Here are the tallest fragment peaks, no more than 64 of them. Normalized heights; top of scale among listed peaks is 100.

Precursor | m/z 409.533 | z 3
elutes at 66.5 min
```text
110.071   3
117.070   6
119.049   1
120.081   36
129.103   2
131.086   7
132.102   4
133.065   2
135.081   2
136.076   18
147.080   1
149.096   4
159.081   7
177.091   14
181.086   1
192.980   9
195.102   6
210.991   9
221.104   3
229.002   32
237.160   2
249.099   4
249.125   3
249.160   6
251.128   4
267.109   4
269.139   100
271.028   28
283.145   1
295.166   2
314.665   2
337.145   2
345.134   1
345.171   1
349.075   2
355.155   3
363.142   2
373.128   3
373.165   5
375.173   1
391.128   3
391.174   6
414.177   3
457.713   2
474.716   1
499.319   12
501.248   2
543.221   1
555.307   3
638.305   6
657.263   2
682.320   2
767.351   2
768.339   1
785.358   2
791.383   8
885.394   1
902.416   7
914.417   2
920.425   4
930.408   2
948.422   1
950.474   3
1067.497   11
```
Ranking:
- FEHENKFYI (confidence 99%)
PTMs: none; Chemical formula: C59H79N13O16; Matched intensity: 19%; Protein's organism: Homo sapiens; Order not fixed by the main ion series: F1-E2
Annotation: 110.071 H immonium, 120.081 F immonium, 132.102 y1, 136.076 Y immonium, 249.125 a2, 295.166 y2, 414.177 b3, 457.713 b7-H2O++, 543.221 b4, 657.263 b5, 767.351 b6-H2O, 768.339 b6-NH3, 785.358 b6, 914.417 b7-H2O, 950.474 y7

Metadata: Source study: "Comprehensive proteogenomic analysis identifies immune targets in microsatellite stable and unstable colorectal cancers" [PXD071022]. Sample species: Homo sapiens. Data were acquired on peptides that had not been treated with a protease. Source instrument: Orbitrap Ascend.